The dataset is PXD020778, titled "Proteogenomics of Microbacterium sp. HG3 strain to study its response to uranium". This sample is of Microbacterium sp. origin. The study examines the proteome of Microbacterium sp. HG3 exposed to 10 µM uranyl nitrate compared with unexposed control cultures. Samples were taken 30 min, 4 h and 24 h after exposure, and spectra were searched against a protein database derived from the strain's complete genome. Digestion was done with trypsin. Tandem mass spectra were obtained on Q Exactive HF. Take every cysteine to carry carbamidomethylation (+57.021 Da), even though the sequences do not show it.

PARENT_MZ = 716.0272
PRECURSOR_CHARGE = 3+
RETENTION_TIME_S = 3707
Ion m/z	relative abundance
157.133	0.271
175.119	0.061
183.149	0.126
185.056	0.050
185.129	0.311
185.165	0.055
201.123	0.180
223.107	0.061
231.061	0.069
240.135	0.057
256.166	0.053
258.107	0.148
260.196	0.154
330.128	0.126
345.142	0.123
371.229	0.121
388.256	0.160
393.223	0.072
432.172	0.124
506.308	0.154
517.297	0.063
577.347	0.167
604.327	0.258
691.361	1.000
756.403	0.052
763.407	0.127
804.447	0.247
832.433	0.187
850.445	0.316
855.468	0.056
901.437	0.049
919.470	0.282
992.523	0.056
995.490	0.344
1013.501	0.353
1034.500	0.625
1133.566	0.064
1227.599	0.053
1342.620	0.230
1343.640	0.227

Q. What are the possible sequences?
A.
#1 IAALHAGESYVDDISSEQLK - very high, 99%

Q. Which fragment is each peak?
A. 691.36: y6; 1034.50: y9; 1013.50: b10; 995.49: b10-H2O; 850.45: b9; 185.13: b2; 919.47: y8; 157.13: a2; 604.33: y5; 804.45: y7; 1342.62: b13; 832.43: b9-H2O; 201.12: int. IS; 577.35: b6; 388.26: y3; 506.31: b5; 260.20: y2; 258.11: int. EQ; 763.41: b8; 330.13: int. VDD; 432.17: int. SSEQ; 345.14: int. SEQ; 371.23: y3-NH3; 393.22: int. AALH; 231.06: int. DD; 1133.57: y10; 517.30: y4; 256.17: b3; 1227.60: b12

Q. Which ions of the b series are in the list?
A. b2, b3, b5, b6, b8, b9, b10, b12 and b13.